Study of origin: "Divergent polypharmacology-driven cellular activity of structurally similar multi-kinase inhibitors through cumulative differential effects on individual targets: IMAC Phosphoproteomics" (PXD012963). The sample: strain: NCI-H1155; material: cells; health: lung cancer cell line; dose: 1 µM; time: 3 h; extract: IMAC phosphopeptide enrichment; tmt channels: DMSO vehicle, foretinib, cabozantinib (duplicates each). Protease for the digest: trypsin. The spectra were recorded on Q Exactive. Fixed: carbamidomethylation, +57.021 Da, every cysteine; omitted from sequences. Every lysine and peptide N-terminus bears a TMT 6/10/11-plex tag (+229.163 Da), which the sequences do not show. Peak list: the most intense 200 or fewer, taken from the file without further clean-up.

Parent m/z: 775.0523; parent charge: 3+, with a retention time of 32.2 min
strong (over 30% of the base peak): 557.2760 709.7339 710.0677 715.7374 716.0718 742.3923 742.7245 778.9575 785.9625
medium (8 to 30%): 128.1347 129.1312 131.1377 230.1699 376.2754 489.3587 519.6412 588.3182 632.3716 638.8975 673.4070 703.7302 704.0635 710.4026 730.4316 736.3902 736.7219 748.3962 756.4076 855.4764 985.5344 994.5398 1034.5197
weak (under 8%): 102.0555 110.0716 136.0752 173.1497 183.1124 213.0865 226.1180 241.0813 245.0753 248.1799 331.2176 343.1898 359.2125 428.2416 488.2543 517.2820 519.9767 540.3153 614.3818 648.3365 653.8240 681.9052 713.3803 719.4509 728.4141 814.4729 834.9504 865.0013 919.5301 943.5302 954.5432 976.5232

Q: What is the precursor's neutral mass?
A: From (m/z − 1.00728) × 3 we get 2322.135 Da.

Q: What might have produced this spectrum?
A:
1. EES[Phospho]PQS[Phospho]KAETELK (prob. 99%)

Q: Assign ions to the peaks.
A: 102.06 (E immonium) | 128.13 (reporter) | 129.13 (reporter) | 131.14 (reporter) | 230.17 (tag ion) | 331.22 (a1) | 359.21 (b1) | 376.28 (y1) | 488.25 (b2) | 489.36 (y2) | 557.28 (b3-H3PO4) | 638.90 (y7(2+)) | 653.82 (b7-H3PO4(2+)) | 673.41 (y8-H3PO4(2+)) | 719.45 (y4) | 742.39 (precursor-H3PO4(3+)) | 742.72 (precursor-H3PO4(3+) iso1) | 785.96 (y10-H3PO4(2+)) | 834.95 (y10(2+)) | 919.53 (y6)

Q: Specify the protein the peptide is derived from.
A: Protein 4.1 (EPB41, P11171), residues 186 to 198.

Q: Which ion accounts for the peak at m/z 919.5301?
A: Identity of m/z 919.5301: y6 - the last 6 residues (AETELK), charge 1+.